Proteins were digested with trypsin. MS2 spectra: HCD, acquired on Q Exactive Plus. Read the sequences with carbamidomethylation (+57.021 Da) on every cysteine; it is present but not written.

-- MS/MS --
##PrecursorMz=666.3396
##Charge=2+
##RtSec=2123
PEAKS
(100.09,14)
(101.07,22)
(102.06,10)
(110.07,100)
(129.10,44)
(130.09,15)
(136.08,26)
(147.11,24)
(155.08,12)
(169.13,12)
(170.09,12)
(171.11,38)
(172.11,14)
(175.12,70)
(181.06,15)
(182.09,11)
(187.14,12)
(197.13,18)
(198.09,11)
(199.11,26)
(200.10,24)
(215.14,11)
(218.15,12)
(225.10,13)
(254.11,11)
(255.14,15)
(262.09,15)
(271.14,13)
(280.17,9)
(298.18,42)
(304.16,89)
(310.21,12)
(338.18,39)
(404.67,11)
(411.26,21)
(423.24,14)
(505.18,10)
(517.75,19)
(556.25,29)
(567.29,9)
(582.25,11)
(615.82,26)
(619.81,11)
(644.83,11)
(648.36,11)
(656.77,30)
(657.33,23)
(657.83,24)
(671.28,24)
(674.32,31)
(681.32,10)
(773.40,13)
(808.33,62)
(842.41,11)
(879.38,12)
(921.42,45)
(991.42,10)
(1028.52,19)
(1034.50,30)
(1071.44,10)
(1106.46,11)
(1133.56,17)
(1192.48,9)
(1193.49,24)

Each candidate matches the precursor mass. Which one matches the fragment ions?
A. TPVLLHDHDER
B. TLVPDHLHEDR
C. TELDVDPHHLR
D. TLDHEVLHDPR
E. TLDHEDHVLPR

A
Matches among the b and y ions: 16 for A, 6 for B, 2 for C, 3 for D and 3 for E.

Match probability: 0.99
Ions assigned: 175.12 y1; 304.16 y2; 556.25 y4; 671.28 y5; 808.33 y6; 404.67 y6^2+; 921.42 y7; 1034.50 y8; 517.75 y8^2+; 1133.56 y9; 567.29 y9^2+; 615.82 y10^2+; 199.11 b2; 298.18 b3; 411.26 b4; 1028.52 b9; 280.17 b3-18; 171.11 a2; 657.33 parent-18^2+; 657.83 parent-17^2+; 169.13 internal PV-28; 197.13 internal PV; 310.21 internal PVL; 505.18 internal HDHD; 102.06 imm E; 110.07 imm H